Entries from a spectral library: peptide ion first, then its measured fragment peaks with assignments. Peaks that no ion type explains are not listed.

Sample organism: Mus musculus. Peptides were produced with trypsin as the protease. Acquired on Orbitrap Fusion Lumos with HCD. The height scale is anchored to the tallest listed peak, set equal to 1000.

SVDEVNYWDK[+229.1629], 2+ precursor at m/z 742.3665
> 136.076|70 "imm(Y)"
> 159.092|47 "imm(W)"
> 159.113|683 "a(2)"
> 187.108|333 "b(2)"
> 230.170|490 "whole tag"
> 284.124|79 "b(3)-H2O"
> 302.135|473 "b(3)"
> 326.135|57 "int. VDE-H2O"
> 344.146|161 "int. VDE"
> 376.276|1000 "y(1)"
> 403.183|80 "a(4)"
> 413.167|116 "b(4)-H2O"
> 431.178|191 "b(4)"
> 491.303|662 "y(2)"
> 677.382|761 "y(3)"
> 840.446|283 "y(4)"
> 937.465|84 "y(5)-NH3"
> 954.489|273 "y(5)"
> 1053.557|49 "y(6)"
P(correct): 99%

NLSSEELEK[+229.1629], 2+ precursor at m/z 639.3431
> 147.076|23 "int. SS-CO"
> 157.061|39 "int. SS-H2O"
> 175.071|34 "int. SS"
> 183.113|225 "int. LS-H2O"
> 189.087|29 "int. SE-CO"
> 199.071|34 "int. SE-H2O"
> 200.139|1000 "a(2)"
> 201.123|41 "int. LS"
> 211.108|197 "b(2)-NH3"
> 217.082|72 "int. SE"
> 228.134|496 "b(2)"
> 230.170|329 "whole tag"
> 241.082|41 "int. EE-H2O"
> 259.092|65 "int. EE"
> 286.103|99 "int. SSE-H2O"
> 297.156|119 "b(3)-H2O"
> 298.140|71 "b(3)-NH3"
> 304.114|34 "int. SSE"
> 315.166|89 "b(3)"
> 328.114|31 "int. SEE-H2O"
> 346.125|55 "int. SEE"
> 376.276|731 "y(1)"
> 384.188|25 "b(4)-H2O"
> 433.157|63 "int. SSEE"
> 487.308|111 "y(2)-H2O"
> 505.319|871 "y(2)"
> 600.392|26 "y(3)-H2O"
> 618.403|751 "y(3)"
> 729.435|155 "y(4)-H2O"
> 747.445|582 "y(4)"
> 858.477|108 "y(5)-H2O"
> 876.487|286 "y(5)"
> 945.508|57 "y(6)-H2O"
> 963.519|567 "y(6)"
> 1032.540|112 "y(7)-H2O"
> 1050.551|828 "y(7)"
P(correct): 99%

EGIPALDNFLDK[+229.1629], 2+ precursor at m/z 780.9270
> 120.081|51 "imm(F)"
> 141.102|292 "int. PA-CO"
> 169.061|104 "b(2)-H2O"
> 169.097|589 "int. PA"
> 187.071|180 "b(2)"
> 229.118|35 "int. LD"
> 230.077|72 "int. DN"
> 230.170|371 "whole tag"
> 282.182|159 "int. IPA"
> 300.156|64 "b(3)"
> 343.162|67 "int. LDN"
> 376.276|1000 "y(1)"
> 377.146|62 "int. DNF"
> 379.198|85 "b(4)-H2O"
> 397.209|481 "b(4)"
> 440.251|35 "a(5)"
> 450.235|35 "b(5)-H2O"
> 468.246|48 "b(5)"
> 490.230|46 "int. LDNF"
> 491.303|767 "y(2)"
> 511.252|69 "int. PALDN"
> 604.388|971 "y(3)"
> 631.354|86 "y(9)++"
> 658.320|84 "int. PALDNF"
> 751.456|552 "y(4)"
> 848.472|94 "y(5)-NH3"
> 865.499|601 "y(5)"
> 962.515|47 "y(6)-H2O"
> 963.499|93 "y(6)-NH3"
> 980.525|729 "y(6)"
> 1076.583|42 "y(7)-NH3"
> 1093.609|397 "y(7)"
> 1147.620|42 "y(8)-NH3"
> 1164.647|255 "y(8)"
> 1261.700|316 "y(9)"
P(correct): 99%

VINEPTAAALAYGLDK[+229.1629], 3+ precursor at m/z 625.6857
> 136.076|576 "imm(Y)"
> 143.118|63 "int. GL-CO"
> 171.113|33 "int. GL"
> 181.097|39 "int. PT-H2O"
> 185.165|227 "a(2)"
> 199.108|29 "int. PT"
> 207.113|60 "int. AY-CO"
> 213.160|97 "b(2)"
> 216.098|33 "int. NE-CO"
> 221.092|48 "int. YG"
> 226.082|50 "int. NE-H2O"
> 228.134|29 "int. IN"
> 230.170|241 "whole tag"
> 235.108|31 "int. AY"
> 244.093|82 "int. NE"
> 252.134|67 "int. PTA-H2O"
> 256.166|32 "int. AAL"
> 270.145|75 "int. PTA"
> 292.129|41 "int. AYG"
> 327.203|91 "b(3)"
> 341.182|133 "int. PTAA"
> 357.177|28 "int. INE"
> 376.276|717 "y(1)"
> 412.219|105 "int. PTAAA"
> 456.245|48 "b(4)"
> 491.303|755 "y(2)"
> 525.303|66 "int. PTAAAL"
> 604.387|312 "y(3)"
> 654.346|30 "b(6)"
> 661.408|1000 "y(4)"
> 707.371|36 "b(7)-H2O"
> 725.382|112 "b(7)"
> 779.393|35 "b(8)-NH3"
> 796.419|141 "b(8)"
> 824.471|430 "y(5)"
> 849.445|32 "b(9)-H2O"
> 850.430|58 "b(9)-NH3"
> 867.456|193 "b(9)"
> 895.508|225 "y(6)"
> 980.540|32 "b(10)"
> 1008.592|60 "y(7)"
> 1079.629|35 "y(8)"
P(correct): 99%